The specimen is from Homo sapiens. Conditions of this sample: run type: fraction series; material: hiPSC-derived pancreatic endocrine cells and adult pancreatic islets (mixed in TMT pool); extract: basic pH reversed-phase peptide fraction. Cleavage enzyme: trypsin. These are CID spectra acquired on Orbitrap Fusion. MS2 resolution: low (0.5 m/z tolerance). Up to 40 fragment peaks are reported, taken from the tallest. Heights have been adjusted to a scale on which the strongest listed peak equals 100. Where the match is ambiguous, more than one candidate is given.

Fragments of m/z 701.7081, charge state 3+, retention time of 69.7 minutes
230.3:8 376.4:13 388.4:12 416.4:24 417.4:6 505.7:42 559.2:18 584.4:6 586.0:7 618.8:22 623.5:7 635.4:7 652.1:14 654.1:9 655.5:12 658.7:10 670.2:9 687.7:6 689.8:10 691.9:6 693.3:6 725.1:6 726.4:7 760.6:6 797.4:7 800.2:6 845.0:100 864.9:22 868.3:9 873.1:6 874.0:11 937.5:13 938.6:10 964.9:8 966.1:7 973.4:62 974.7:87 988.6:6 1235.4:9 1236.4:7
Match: (+229.16)-GEPAAAAAPEAGASPVEK(+229.16) with a sodium ion in place of a proton (+21.982 Da) (unlocalised) 40%
Ion assignments:
- y1, 376.4
- a2, 388.4
- b2, 416.4
- b2 M+1, 417.4
- y2, 505.7
- b10^2+, 559.2
- b4, 584.4
- y11^2+, 654.1
- b5, 655.5
- b13^2+, 658.7
- y12^2+, 689.8
- y13^2+, 725.1
- b6, 726.4
- y14^2+, 760.6
- b7, 797.4
- b16^2+, 800.2
- b17^2+, 864.9
- b8, 868.3